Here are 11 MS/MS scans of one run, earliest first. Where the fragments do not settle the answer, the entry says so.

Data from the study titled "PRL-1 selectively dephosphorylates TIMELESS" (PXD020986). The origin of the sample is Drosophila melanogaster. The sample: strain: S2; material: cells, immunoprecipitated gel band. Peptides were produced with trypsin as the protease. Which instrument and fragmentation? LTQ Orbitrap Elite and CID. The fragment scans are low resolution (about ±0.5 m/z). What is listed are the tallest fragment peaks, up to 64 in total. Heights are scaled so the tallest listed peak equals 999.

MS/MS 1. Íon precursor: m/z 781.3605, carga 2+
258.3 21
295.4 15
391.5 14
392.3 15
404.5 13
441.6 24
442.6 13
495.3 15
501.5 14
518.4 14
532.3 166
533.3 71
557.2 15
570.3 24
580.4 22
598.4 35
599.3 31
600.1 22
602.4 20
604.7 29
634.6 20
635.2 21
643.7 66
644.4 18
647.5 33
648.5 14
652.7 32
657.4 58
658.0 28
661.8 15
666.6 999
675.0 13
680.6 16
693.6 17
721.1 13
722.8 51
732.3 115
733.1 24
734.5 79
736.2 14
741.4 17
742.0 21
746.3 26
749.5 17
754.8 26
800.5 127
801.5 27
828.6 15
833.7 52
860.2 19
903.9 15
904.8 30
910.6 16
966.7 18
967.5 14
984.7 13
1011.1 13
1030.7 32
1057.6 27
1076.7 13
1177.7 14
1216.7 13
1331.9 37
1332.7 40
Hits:
1. TEPGSS(+27.99)AAVSDPC(+57.02)KK [0.45]
2. TEPGS(+27.99)SAAVSDPC(+57.02)KK [0.40]
Assigned peaks, assuming the first:
258.3 21 "y2-NH3"
295.4 15 "?"
391.5 14 "?"
392.3 15 "?"
404.5 13 "?"
441.6 24 "?"
442.6 13 "?"
495.3 15 "?"
501.5 14 "?"
518.4 14 "?"
532.3 166 "y4"
533.3 71 "y4 M+1"
557.2 15 "?"
570.3 24 "?"
580.4 22 "?"
598.4 35 "?"
599.3 31 "?"
600.1 22 "?"
602.4 20 "?"
604.7 29 "?"
634.6 20 "?"
635.2 21 "?"
643.7 66 "?"
644.4 18 "?"
647.5 33 "y5"
648.5 14 "y5 M+1"
652.7 32 "?"
657.4 58 "?"
658.0 28 "?"
661.8 15 "?"
666.6 999 "y13^2+"
675.0 13 "?"
680.6 16 "?"
693.6 17 "?"
721.1 13 "?"
722.8 51 "?"
732.3 115 "?"
733.1 24 "?"
734.5 79 "y6"
736.2 14 "?"
741.4 17 "?"
742.0 21 "?"
746.3 26 "?"
749.5 17 "?"
754.8 26 "?"
800.5 127 "a9"
801.5 27 "?"
828.6 15 "?"
833.7 52 "y7"
860.2 19 "?"
903.9 15 "?"
904.8 30 "y8"
910.6 16 "?"
966.7 18 "?"
967.5 14 "?"
984.7 13 "?"
1011.1 13 "?"
1030.7 32 "b11"
1057.6 27 "?"
1076.7 13 "?"
1177.7 14 "?"
1216.7 13 "?"
1331.9 37 "y13"
1332.7 40 "?"

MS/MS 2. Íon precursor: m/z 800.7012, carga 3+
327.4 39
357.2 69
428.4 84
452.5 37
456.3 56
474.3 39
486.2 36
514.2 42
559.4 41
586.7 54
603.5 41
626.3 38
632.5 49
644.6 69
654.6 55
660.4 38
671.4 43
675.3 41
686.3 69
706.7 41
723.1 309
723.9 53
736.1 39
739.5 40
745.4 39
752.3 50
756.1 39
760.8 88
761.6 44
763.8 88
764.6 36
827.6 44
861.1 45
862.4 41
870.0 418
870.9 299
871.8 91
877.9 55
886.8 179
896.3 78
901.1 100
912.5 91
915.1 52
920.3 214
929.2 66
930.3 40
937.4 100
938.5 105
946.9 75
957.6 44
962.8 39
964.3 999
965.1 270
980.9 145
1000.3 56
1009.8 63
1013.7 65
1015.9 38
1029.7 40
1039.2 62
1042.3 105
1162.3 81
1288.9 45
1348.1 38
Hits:
1. ESTGVSTPAPGSASGSN(+0.98)SGNTTPAHK [0.50]
2. ESTGVSTPAPGSASGSNSGN(+0.98)TTPAHK [0.35]
Assigned peaks, assuming the first:
327.4 39 "?"
357.2 69 "b4-H2O"
428.4 84 "?"
452.5 37 "?"
456.3 56 "?"
474.3 39 "b5"
486.2 36 "?"
514.2 42 "?"
559.4 41 "?"
586.7 54 "?"
603.5 41 "?"
626.3 38 "?"
632.5 49 "?"
644.6 69 "?"
654.6 55 "y6"
660.4 38 "?"
671.4 43 "?"
675.3 41 "?"
686.3 69 "?"
706.7 41 "?"
723.1 309 "y24-H2O^3+ or y24-NH3^3+"
723.9 53 "?"
736.1 39 "?"
739.5 40 "?"
745.4 39 "?"
752.3 50 "?"
756.1 39 "?"
760.8 88 "?"
761.6 44 "?"
763.8 88 "?"
764.6 36 "?"
827.6 44 "?"
861.1 45 "?"
862.4 41 "?"
870.0 418 "y19^2+"
870.9 299 "?"
871.8 91 "?"
877.9 55 "?"
886.8 179 "?"
896.3 78 "?"
901.1 100 "?"
912.5 91 "y9"
915.1 52 "?"
920.3 214 "y20^2+"
929.2 66 "?"
930.3 40 "?"
937.4 100 "?"
938.5 105 "?"
946.9 75 "?"
957.6 44 "?"
962.8 39 "?"
964.3 999 "y21^2+"
965.1 270 "?"
980.9 145 "?"
1000.3 56 "?"
1009.8 63 "?"
1013.7 65 "y22^2+"
1015.9 38 "?"
1029.7 40 "?"
1039.2 62 "?"
1042.3 105 "y23^2+"
1162.3 81 "?"
1288.9 45 "?"
1348.1 38 "?"

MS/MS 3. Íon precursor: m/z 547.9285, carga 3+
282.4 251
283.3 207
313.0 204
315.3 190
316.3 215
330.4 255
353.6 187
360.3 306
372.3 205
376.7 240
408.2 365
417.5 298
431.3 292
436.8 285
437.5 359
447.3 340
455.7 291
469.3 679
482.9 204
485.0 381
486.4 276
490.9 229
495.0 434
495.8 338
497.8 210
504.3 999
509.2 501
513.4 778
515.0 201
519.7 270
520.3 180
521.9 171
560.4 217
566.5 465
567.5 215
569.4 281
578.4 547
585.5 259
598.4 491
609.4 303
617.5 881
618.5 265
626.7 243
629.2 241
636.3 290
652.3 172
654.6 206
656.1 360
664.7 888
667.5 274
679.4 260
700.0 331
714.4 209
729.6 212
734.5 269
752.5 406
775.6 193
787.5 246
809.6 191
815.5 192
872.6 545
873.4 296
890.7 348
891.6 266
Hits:
1. KGEPGPE(+57.02)GDTGLDGQK [0.20]
2. KGEPGPEGDTGLD(+57.02)GQK [0.15]
3. KGEPGPEGD(+57.02)TGLDGQK [0.10]
4. KGE(+57.02)PGPEGDTGLDGQK [0.10]
Assigned peaks, assuming the first:
282.4 251 "?"
283.3 207 "?"
313.0 204 "?"
315.3 190 "b3"
316.3 215 "?"
330.4 255 "?"
353.6 187 "?"
360.3 306 "?"
372.3 205 "?"
376.7 240 "?"
408.2 365 "?"
417.5 298 "y8^2+"
431.3 292 "?"
436.8 285 "?"
437.5 359 "?"
447.3 340 "y4"
455.7 291 "?"
469.3 679 "b5"
482.9 204 "?"
485.0 381 "?"
486.4 276 "?"
490.9 229 "?"
495.0 434 "?"
495.8 338 "?"
497.8 210 "?"
504.3 999 "?"
509.2 501 "?"
513.4 778 "b10^2+"
515.0 201 "?"
519.7 270 "?"
520.3 180 "?"
521.9 171 "?"
560.4 217 "y5"
566.5 465 "b6"
567.5 215 "b6 M+1"
569.4 281 "?"
578.4 547 "?"
585.5 259 "?"
598.4 491 "b12^2+"
609.4 303 "?"
617.5 881 "y6"
618.5 265 "y6 M+1"
626.7 243 "?"
629.2 241 "?"
636.3 290 "?"
652.3 172 "?"
654.6 206 "?"
656.1 360 "b13^2+"
664.7 888 "y13^2+"
667.5 274 "?"
679.4 260 "?"
700.0 331 "?"
714.4 209 "?"
729.6 212 "?"
734.5 269 "b7-H2O"
752.5 406 "b7"
775.6 193 "?"
787.5 246 "?"
809.6 191 "b8"
815.5 192 "?"
872.6 545 "?"
873.4 296 "?"
890.7 348 "y9"
891.6 266 "?"

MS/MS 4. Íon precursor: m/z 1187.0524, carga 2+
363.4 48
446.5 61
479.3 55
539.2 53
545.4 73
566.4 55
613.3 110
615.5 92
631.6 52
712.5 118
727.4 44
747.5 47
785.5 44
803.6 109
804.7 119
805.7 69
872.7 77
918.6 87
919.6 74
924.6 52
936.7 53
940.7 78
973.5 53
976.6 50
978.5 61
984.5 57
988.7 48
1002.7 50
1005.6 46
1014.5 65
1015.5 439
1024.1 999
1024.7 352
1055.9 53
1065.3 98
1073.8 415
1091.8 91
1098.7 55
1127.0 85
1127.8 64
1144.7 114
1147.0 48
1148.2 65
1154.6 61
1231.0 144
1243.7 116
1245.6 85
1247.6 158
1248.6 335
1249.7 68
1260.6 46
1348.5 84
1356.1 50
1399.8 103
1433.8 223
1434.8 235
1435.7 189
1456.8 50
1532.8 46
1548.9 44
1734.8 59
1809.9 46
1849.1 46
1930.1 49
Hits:
1. NNVPTGGSNVSVSQGGN(+0.98)GNSVGQNK [0.45]
2. NNVPTGGSNVSVSQGGNGN(+0.98)SVGQNK [0.25]
3. NNVPTGGSNVSVSQGGNGNSVGQN(+0.98)K [0.10]
4. NNVPTGGSNVSVSQ(+0.98)GGNGNSVGQNK [0.05]
Assigned peaks, assuming the first:
363.4 48 "?"
446.5 61 "y4"
479.3 55 "?"
539.2 53 "?"
545.4 73 "y5"
566.4 55 "b6-NH3"
613.3 110 "?"
615.5 92 "y6-NH3 or y13-H2O^2+"
631.6 52 "?"
712.5 118 "?"
727.4 44 "b8"
747.5 47 "?"
785.5 44 "y8-H2O"
803.6 109 "y8"
804.7 119 "?"
805.7 69 "?"
872.7 77 "?"
918.6 87 "y9"
919.6 74 "?"
924.6 52 "y20^2+"
936.7 53 "?"
940.7 78 "b10"
973.5 53 "?"
976.6 50 "?"
978.5 61 "?"
984.5 57 "?"
988.7 48 "?"
1002.7 50 "?"
1005.6 46 "?"
1014.5 65 "?"
1015.5 439 "y11-NH3"
1024.1 999 "?"
1024.7 352 "?"
1055.9 53 "?"
1065.3 98 "?"
1073.8 415 "?"
1091.8 91 "?"
1098.7 55 "a12"
1127.0 85 "b12"
1127.8 64 "?"
1144.7 114 "?"
1147.0 48 "?"
1148.2 65 "?"
1154.6 61 "?"
1231.0 144 "?"
1243.7 116 "?"
1245.6 85 "?"
1247.6 158 "y13"
1248.6 335 "?"
1249.7 68 "?"
1260.6 46 "?"
1348.5 84 "?"
1356.1 50 "?"
1399.8 103 "?"
1433.8 223 "y15"
1434.8 235 "y15 M+1"
1435.7 189 "?"
1456.8 50 "?"
1532.8 46 "y16"
1548.9 44 "?"
1734.8 59 "?"
1809.9 46 "?"
1849.1 46 "?"
1930.1 49 "?"

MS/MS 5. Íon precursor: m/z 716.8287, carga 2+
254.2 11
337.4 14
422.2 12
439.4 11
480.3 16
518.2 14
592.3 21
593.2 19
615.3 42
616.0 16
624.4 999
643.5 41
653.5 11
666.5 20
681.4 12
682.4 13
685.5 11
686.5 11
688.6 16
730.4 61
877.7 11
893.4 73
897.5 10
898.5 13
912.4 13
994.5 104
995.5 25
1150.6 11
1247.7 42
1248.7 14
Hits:
1. GQPGVTYSYSM(+15.99)AR [0.99]
Assigned peaks:
254.2 11 "?"
337.4 14 "?"
422.2 12 "?"
439.4 11 "?"
480.3 16 "y4"
518.2 14 "?"
592.3 21 "?"
593.2 19 "?"
615.3 42 "y11-H2O^2+"
616.0 16 "?"
624.4 999 "y11^2+"
643.5 41 "y5"
653.5 11 "?"
666.5 20 "?"
681.4 12 "?"
682.4 13 "?"
685.5 11 "?"
686.5 11 "?"
688.6 16 "?"
730.4 61 "y6"
877.7 11 "?"
893.4 73 "y7"
897.5 10 "?"
898.5 13 "?"
912.4 13 "?"
994.5 104 "y8"
995.5 25 "y8 M+1"
1150.6 11 "?"
1247.7 42 "y11"
1248.7 14 "y11 M+1"

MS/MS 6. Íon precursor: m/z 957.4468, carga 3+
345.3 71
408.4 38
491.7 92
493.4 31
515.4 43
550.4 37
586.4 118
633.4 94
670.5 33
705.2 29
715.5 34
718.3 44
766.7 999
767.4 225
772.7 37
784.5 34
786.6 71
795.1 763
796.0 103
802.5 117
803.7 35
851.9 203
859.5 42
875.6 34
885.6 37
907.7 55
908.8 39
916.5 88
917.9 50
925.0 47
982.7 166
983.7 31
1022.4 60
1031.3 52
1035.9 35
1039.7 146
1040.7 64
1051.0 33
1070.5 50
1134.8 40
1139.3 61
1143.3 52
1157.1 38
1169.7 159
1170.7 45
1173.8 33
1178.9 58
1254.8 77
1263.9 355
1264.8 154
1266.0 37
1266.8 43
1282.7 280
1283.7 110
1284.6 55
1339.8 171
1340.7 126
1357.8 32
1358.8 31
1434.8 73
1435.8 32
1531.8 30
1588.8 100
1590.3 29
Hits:
1. SERGEAGDYGFIGPP(+15.99)GPQGPP(+15.99)GEAGLP(+15.99)GR [0.60]
2. SERGEAGDYGFIGPPGP(+15.99)QGPP(+15.99)GEAGLP(+15.99)GR [0.10]
Assigned peaks, assuming the first:
345.3 71 "?"
408.4 38 "?"
491.7 92 "?"
493.4 31 "?"
515.4 43 "y5"
550.4 37 "?"
586.4 118 "y6"
633.4 94 "?"
670.5 33 "?"
705.2 29 "?"
715.5 34 "y7"
718.3 44 "?"
766.7 999 "y16^2+"
767.4 225 "?"
772.7 37 "?"
784.5 34 "b8-H2O"
786.6 71 "?"
795.1 763 "y17^2+"
796.0 103 "?"
802.5 117 "b8"
803.7 35 "b8 M+1"
851.9 203 "y18^2+"
859.5 42 "?"
875.6 34 "?"
885.6 37 "y9"
907.7 55 "b18-H2O^2+"
908.8 39 "?"
916.5 88 "b18^2+"
917.9 50 "?"
925.0 47 "y19^2+"
982.7 166 "y10"
983.7 31 "y10 M+1"
1022.4 60 "b10"
1031.3 52 "?"
1035.9 35 "?"
1039.7 146 "y11"
1040.7 64 "y11 M+1"
1051.0 33 "?"
1070.5 50 "?"
1134.8 40 "?"
1139.3 61 "?"
1143.3 52 "b23^2+"
1157.1 38 "?"
1169.7 159 "b11"
1170.7 45 "b11 M+1"
1173.8 33 "?"
1178.9 58 "b24^2+"
1254.8 77 "?"
1263.9 355 "b26^2+"
1264.8 154 "y13"
1266.0 37 "?"
1266.8 43 "?"
1282.7 280 "b12"
1283.7 110 "b12 M+1"
1284.6 55 "?"
1339.8 171 "b13"
1340.7 126 "b13 M+1"
1357.8 32 "?"
1358.8 31 "?"
1434.8 73 "y15"
1435.8 32 "y15 M+1"
1531.8 30 "?"
1588.8 100 "y17 or b16-H2O"
1590.3 29 "?"

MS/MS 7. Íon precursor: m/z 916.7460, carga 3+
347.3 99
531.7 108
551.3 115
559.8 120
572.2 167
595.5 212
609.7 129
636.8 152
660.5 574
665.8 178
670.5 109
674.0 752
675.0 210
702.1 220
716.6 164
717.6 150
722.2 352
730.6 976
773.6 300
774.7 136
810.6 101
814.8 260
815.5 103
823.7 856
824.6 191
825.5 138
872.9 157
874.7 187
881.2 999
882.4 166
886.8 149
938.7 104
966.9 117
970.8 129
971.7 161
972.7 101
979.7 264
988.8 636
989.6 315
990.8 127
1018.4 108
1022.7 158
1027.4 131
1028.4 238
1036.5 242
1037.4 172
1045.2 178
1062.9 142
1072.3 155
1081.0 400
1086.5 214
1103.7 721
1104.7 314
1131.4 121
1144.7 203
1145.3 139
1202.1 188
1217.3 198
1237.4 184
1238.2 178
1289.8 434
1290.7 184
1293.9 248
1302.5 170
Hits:
1. GGNANEDH(+57.02)HEVELWDNTIAQNAEK [0.20]
2. GGNANEDHH(+57.02)EVELWDNTIAQNAEK [0.20]
3. GGNANED(+57.02)HHEVELWDNTIAQNAEK [0.10]
4. GGNANEDHHE(+57.02)VELWDNTIAQNAEK [0.10]
Assigned peaks, assuming the first:
347.3 99 "y3"
531.7 108 "?"
551.3 115 "?"
559.8 120 "b10^2+"
572.2 167 "?"
595.5 212 "?"
609.7 129 "?"
636.8 152 "?"
660.5 574 "y6"
665.8 178 "?"
670.5 109 "?"
674.0 752 "b12^2+"
675.0 210 "?"
702.1 220 "y12^2+"
716.6 164 "?"
717.6 150 "?"
722.2 352 "?"
730.6 976 "b13^2+"
773.6 300 "y7"
774.7 136 "y7 M+1"
810.6 101 "?"
814.8 260 "?"
815.5 103 "?"
823.7 856 "b14^2+"
824.6 191 "?"
825.5 138 "?"
872.9 157 "?"
874.7 187 "y8"
881.2 999 "?"
882.4 166 "?"
886.8 149 "?"
938.7 104 "?"
966.9 117 "?"
970.8 129 "?"
971.7 161 "?"
972.7 101 "?"
979.7 264 "b17-H2O^2+"
988.8 636 "b17^2+ or y9"
989.6 315 "?"
990.8 127 "?"
1018.4 108 "?"
1022.7 158 "?"
1027.4 131 "?"
1028.4 238 "?"
1036.5 242 "?"
1037.4 172 "?"
1045.2 178 "b18^2+"
1062.9 142 "?"
1072.3 155 "?"
1081.0 400 "?"
1086.5 214 "?"
1103.7 721 "y10"
1104.7 314 "y10 M+1"
1131.4 121 "?"
1144.7 203 "b20^2+"
1145.3 139 "?"
1202.1 188 "?"
1217.3 198 "?"
1237.4 184 "b22^2+"
1238.2 178 "?"
1289.8 434 "y11"
1290.7 184 "y11 M+1"
1293.9 248 "?"
1302.5 170 "?"

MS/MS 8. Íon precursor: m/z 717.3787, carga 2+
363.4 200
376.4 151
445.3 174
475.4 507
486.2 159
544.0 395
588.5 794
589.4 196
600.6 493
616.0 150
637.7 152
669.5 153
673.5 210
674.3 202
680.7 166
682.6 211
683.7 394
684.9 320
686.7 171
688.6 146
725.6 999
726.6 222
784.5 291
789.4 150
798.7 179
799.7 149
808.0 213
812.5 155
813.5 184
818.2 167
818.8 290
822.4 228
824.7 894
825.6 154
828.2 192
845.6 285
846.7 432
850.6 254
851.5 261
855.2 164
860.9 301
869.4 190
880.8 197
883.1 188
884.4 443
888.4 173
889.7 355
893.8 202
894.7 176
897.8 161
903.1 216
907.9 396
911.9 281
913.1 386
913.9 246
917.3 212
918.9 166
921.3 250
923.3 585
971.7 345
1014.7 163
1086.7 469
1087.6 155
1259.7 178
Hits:
1. SFIDFVHLKD(+57.02)R [0.65]
2. SFIDFVHLK(+57.02)DR [0.10]
Assigned peaks, assuming the first:
363.4 200 "y5^2+"
376.4 151 "?"
445.3 174 "b4-H2O"
475.4 507 "y3"
486.2 159 "?"
544.0 395 "y8^2+"
588.5 794 "y4"
589.4 196 "y4 M+1"
600.6 493 "y9^2+"
616.0 150 "?"
637.7 152 "?"
669.5 153 "?"
673.5 210 "?"
674.3 202 "?"
680.7 166 "?"
682.6 211 "?"
683.7 394 "?"
684.9 320 "?"
686.7 171 "?"
688.6 146 "?"
725.6 999 "y5"
726.6 222 "y5 M+1"
784.5 291 "?"
789.4 150 "?"
798.7 179 "?"
799.7 149 "?"
808.0 213 "?"
812.5 155 "?"
813.5 184 "?"
818.2 167 "?"
818.8 290 "?"
822.4 228 "?"
824.7 894 "y6"
825.6 154 "y6 M+1"
828.2 192 "?"
845.6 285 "?"
846.7 432 "b7"
850.6 254 "?"
851.5 261 "?"
855.2 164 "?"
860.9 301 "?"
869.4 190 "?"
880.8 197 "?"
883.1 188 "?"
884.4 443 "?"
888.4 173 "?"
889.7 355 "?"
893.8 202 "?"
894.7 176 "?"
897.8 161 "?"
903.1 216 "?"
907.9 396 "?"
911.9 281 "?"
913.1 386 "?"
913.9 246 "?"
917.3 212 "?"
918.9 166 "?"
921.3 250 "?"
923.3 585 "?"
971.7 345 "y7"
1014.7 163 "?"
1086.7 469 "y8"
1087.6 155 "?"
1259.7 178 "b10"

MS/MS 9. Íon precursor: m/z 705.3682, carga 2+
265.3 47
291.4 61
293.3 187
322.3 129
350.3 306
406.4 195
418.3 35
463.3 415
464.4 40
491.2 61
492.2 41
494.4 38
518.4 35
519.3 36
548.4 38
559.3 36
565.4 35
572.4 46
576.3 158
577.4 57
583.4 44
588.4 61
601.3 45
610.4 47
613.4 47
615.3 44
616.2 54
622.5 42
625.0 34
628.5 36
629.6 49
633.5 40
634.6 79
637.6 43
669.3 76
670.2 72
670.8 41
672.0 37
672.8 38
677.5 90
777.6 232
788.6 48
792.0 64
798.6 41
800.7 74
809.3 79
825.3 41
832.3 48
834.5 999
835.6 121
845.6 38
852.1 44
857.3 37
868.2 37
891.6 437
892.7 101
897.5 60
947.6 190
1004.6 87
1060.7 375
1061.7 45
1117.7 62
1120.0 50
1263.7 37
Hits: no confident match

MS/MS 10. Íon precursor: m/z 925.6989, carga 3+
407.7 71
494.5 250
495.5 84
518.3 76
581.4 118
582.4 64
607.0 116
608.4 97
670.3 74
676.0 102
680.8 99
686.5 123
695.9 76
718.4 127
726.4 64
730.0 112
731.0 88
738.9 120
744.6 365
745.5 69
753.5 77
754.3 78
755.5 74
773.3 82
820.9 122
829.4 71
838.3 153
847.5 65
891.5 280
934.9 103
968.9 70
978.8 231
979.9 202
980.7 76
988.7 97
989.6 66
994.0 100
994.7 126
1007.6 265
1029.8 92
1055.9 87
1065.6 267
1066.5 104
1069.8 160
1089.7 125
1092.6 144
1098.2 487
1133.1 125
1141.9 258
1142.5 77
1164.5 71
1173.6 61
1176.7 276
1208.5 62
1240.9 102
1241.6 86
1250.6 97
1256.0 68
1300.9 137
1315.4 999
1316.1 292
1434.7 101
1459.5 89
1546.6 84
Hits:
1. YTDSN(+0.98)GNSDDM(+15.99)DGSSFSSFYSSFIK [0.85]
2. YTDSNGN(+0.98)SDDM(+15.99)DGSSFSSFYSSFIK [0.10]
Assigned peaks, assuming the first:
407.7 71 "?"
494.5 250 "y4"
495.5 84 "y4 M+1"
518.3 76 "?"
581.4 118 "y5"
582.4 64 "?"
607.0 116 "y10^2+"
608.4 97 "?"
670.3 74 "?"
676.0 102 "?"
680.8 99 "?"
686.5 123 "b13-H2O^2+"
695.9 76 "?"
718.4 127 "?"
726.4 64 "y6-H2O"
730.0 112 "b14-H2O^2+"
731.0 88 "?"
738.9 120 "b14^2+"
744.6 365 "y6"
745.5 69 "y6 M+1"
753.5 77 "b7"
754.3 78 "?"
755.5 74 "?"
773.3 82 "b15-H2O^2+"
820.9 122 "?"
829.4 71 "?"
838.3 153 "?"
847.5 65 "?"
891.5 280 "y7"
934.9 103 "?"
968.9 70 "y17^2+"
978.8 231 "y8"
979.9 202 "?"
980.7 76 "?"
988.7 97 "?"
989.6 66 "?"
994.0 100 "?"
994.7 126 "?"
1007.6 265 "b19-H2O^2+"
1029.8 92 "?"
1055.9 87 "?"
1065.6 267 "y9"
1066.5 104 "y9 M+1"
1069.8 160 "?"
1089.7 125 "?"
1092.6 144 "?"
1098.2 487 "b20^2+"
1133.1 125 "?"
1141.9 258 "?"
1142.5 77 "?"
1164.5 71 "?"
1173.6 61 "?"
1176.7 276 "?"
1208.5 62 "?"
1240.9 102 "?"
1241.6 86 "?"
1250.6 97 "?"
1256.0 68 "y23^2+"
1300.9 137 "?"
1315.4 999 "b24^2+"
1316.1 292 "?"
1434.7 101 "?"
1459.5 89 "?"
1546.6 84 "?"

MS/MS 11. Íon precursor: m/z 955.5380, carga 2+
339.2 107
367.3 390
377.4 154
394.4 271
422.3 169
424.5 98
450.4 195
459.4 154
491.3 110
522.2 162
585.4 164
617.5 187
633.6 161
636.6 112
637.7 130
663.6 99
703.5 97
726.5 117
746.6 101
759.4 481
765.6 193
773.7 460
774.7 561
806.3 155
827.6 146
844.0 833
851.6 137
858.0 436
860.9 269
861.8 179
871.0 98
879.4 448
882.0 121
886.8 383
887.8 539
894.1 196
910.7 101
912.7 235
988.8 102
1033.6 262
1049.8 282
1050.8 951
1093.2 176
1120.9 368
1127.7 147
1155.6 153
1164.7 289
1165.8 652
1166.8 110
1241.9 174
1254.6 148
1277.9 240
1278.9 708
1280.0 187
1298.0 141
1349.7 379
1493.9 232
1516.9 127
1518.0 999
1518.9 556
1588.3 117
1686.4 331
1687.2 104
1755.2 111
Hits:
1. PGAPAPAALDYLTGILITR [0.90]
Assigned peaks:
339.2 107 "?"
367.3 390 "?"
377.4 154 "b5-NH3"
394.4 271 "b5"
422.3 169 "?"
424.5 98 "?"
450.4 195 "?"
459.4 154 "?"
491.3 110 "b6"
522.2 162 "?"
585.4 164 "?"
617.5 187 "?"
633.6 161 "b8"
636.6 112 "?"
637.7 130 "?"
663.6 99 "?"
703.5 97 "?"
726.5 117 "?"
746.6 101 "b9"
759.4 481 "y14^2+"
765.6 193 "?"
773.7 460 "y7"
774.7 561 "?"
806.3 155 "?"
827.6 146 "?"
844.0 833 "?"
851.6 137 "?"
858.0 436 "?"
860.9 269 "?"
861.8 179 "?"
871.0 98 "?"
879.4 448 "?"
882.0 121 "?"
886.8 383 "y8"
887.8 539 "?"
894.1 196 "?"
910.7 101 "?"
912.7 235 "?"
988.8 102 "?"
1033.6 262 "?"
1049.8 282 "y9"
1050.8 951 "?"
1093.2 176 "?"
1120.9 368 "?"
1127.7 147 "?"
1155.6 153 "?"
1164.7 289 "y10"
1165.8 652 "?"
1166.8 110 "?"
1241.9 174 "?"
1254.6 148 "?"
1277.9 240 "y11"
1278.9 708 "?"
1280.0 187 "?"
1298.0 141 "?"
1349.7 379 "?"
1493.9 232 "a16"
1516.9 127 "y14"
1518.0 999 "?"
1518.9 556 "?"
1588.3 117 "?"
1686.4 331 "?"
1687.2 104 "?"
1755.2 111 "?"